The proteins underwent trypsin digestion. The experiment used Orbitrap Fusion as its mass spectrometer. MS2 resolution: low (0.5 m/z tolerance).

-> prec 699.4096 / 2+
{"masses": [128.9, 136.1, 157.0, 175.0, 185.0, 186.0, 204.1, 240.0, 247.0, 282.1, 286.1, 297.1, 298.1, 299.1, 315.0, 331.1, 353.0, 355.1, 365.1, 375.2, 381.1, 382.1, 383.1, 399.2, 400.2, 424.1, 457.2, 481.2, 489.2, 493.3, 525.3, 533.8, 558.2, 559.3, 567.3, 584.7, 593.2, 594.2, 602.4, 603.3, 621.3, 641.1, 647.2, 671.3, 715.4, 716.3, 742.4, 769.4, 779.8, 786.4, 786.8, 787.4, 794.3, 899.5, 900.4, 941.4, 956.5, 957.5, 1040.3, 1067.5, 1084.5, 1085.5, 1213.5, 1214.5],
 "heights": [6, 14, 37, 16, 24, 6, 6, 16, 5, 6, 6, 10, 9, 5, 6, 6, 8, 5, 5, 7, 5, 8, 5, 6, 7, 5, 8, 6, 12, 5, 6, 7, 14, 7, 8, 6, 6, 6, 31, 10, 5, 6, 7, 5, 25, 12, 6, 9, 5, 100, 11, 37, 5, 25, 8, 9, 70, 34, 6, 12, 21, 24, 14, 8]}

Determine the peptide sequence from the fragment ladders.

The uncharged mass of the precursor at m/z 699.4096 (2+) is 1396.805 Da.

y series from the C-terminal end, starting value H2O + H+ (19.018):
y1 175.0: +156.0 = R
y3 375.2: +200.2 = tentatively A + E, or L/I + S, or T + V, order unknown
y4 489.2: +114.0 = N
y5 602.4: +113.2 = L/I
y6 715.4: +113.0 = L/I
y7 786.4: +71.0 = A
y8 899.5: +113.1 = L/I
y9 956.5: +57.0 = G
y10 1084.5: +128.0 = K/Q
y11 1213.5: +129.0 = E
Gap from the last y ion to MH+: 184.3 = tentatively A + L/I, or P + S, order unknown

Partial sequence: <184.3>E(K/Q)GLALLN<200.2>R. L is written for L/I.

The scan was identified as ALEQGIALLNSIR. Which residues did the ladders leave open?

184.3: AL, 184.121 by calculation
200.2: SI, 200.116 by calculation
Whole peptide: calculated 1396.804 Da, measured 1396.805.

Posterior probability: 99%
Ion assignments:
- y1, 175.0
- y3, 375.2
- y4, 489.2
- y5, 602.4
- y6, 715.4
- y7, 786.4
- y8, 899.5
- y9, 956.5
- y10, 1084.5
- y11, 1213.5
- b2, 185.0
- y7-17, 769.4
- y10-17, 1067.5
- b3-17, 297.1
- b4-18, 424.1
- b5-18, 481.2
- a3, 286.1
- a2 or y1-18, 157.0
- y5+i, 603.3
- y6+i, 716.3
- y8+i, 900.4
- y9+i, 957.5
- y11+i, 1214.5